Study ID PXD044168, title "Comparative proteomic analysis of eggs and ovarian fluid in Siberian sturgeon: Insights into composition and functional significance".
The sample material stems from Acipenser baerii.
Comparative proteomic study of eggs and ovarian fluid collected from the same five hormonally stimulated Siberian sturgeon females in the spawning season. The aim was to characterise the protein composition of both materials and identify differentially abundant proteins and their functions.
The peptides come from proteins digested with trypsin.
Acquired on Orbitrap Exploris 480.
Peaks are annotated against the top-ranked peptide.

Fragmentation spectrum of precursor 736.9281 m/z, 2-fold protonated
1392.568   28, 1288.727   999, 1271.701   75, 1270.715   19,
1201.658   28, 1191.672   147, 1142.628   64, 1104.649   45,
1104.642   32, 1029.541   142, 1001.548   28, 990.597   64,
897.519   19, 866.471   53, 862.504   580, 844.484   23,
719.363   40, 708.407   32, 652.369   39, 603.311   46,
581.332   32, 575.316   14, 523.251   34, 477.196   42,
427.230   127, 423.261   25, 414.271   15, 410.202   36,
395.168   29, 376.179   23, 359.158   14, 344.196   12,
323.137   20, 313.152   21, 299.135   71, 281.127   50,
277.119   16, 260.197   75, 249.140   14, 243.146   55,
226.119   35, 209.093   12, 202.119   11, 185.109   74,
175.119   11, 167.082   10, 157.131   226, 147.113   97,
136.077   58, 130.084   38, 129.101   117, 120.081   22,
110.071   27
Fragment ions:
mz,ion
129.101,y1-H2O
130.084,y1-NH3
136.077,imm(Y)
147.113,y1
157.131,a2
243.146,int(NK)
260.197,y2
281.127,int(PSN-H2O)
299.135,int(PSN)
423.261,y3
427.230,int(PSNK)
581.332,y5
603.311,int(PLASAY)
652.369,y6
708.407,b7
844.484,y8-H2O
862.504,y8
990.597,y9
1104.642,y10
1191.672,y11
1270.715,y12-H2O
1271.701,y12-NH3
1288.727,y12
Call: AIPSNKPLASAYIK - secure
Molecular formula: C68H113N17O19
Monoisotopic mass: 1471.8399 Da
Precursor mass error: +1.2 ppm
Intensity explained: 76%
Bond coverage: 11 of 13
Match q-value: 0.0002
Precursor neutral mass: 1471.842 Da
Stretches of unproven order: A1-I2, S10-A11